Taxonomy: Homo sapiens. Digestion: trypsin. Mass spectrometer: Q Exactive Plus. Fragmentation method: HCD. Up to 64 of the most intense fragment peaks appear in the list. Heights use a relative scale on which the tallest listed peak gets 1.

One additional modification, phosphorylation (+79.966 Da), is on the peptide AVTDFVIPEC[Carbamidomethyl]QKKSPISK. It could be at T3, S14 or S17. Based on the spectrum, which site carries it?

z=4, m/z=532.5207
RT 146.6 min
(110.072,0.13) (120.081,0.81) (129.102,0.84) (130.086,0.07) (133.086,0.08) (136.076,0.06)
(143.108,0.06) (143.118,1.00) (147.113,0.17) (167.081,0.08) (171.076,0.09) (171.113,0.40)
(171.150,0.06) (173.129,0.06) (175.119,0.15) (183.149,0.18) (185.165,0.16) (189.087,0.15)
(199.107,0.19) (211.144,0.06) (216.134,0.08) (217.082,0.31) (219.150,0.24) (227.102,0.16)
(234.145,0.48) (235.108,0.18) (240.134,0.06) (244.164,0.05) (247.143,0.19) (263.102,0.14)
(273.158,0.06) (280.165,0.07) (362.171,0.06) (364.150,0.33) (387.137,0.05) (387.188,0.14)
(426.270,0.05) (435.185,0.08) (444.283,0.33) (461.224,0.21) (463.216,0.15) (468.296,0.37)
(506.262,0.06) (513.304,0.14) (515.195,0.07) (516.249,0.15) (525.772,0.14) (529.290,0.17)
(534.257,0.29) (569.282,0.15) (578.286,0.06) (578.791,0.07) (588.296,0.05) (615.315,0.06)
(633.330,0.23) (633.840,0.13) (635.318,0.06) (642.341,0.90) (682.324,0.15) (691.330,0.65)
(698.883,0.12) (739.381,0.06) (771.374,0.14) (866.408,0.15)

S14 is the site: AVTDFVIPEC[Carbamidomethyl]QKKS[Phospho]PISK. Evidence: y2 at 234.145 and y4 at 444.283. Fits S14. Does not fit S17. b5 at 534.257, b6 at 633.330 and y11 2+ at 691.330: consistent with S14, not with T3.

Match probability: 0.99
What each peak is:
m/z 147.113: y1 +K
m/z 234.145: y2 +S
m/z 444.283: y4 +PI
m/z 739.381: y6 +KS[Phospho]
m/z 578.286: y9 2+ +C[Carbamidomethyl]QK
m/z 691.330: y11 2+ +PE
m/z 461.224: y11 3+
m/z 171.113: b2 +AV
m/z 387.188: b4 +TD
m/z 534.257: b5 +F
m/z 633.330: b6 +V
m/z 506.262: b13 3+
m/z 129.102: y1-H2O
m/z 130.086: y1-NH3
m/z 216.134: y2-H2O
m/z 426.270: y4-H2O
m/z 513.304: y5-H3PO4
m/z 529.290: y9-H3PO4 2+
m/z 569.282: y9-H2O 2+
m/z 642.341: y11-H3PO4 2+
m/z 682.324: y11-H2O 2+
m/z 698.883: y12-H3PO4 2+
m/z 516.249: b5-H2O
m/z 615.315: b6-H2O
m/z 143.118: a2
m/z 244.164: a3
m/z 183.149: int(IP-CO)
m/z 189.087: int(TD-CO)
m/z 199.107: int(PE-CO)
m/z 211.144: int(IP)
m/z 217.082: int(TD)
m/z 219.150: int(FV-CO)
m/z 227.102: int(PE)
m/z 235.108: int(DF-CO)
m/z 247.143: int(FV)
m/z 263.102: int(DF)
m/z 362.171: int(DFV)
m/z 364.150: int(TDF)
m/z 387.137: int(PEC[Carbamidomethyl])
m/z 463.216: int(VTDF)
m/z 515.195: int(PEC[Carbamidomethyl]Q)
m/z 120.081: F immonium
m/z 578.791: y9 2+ iso1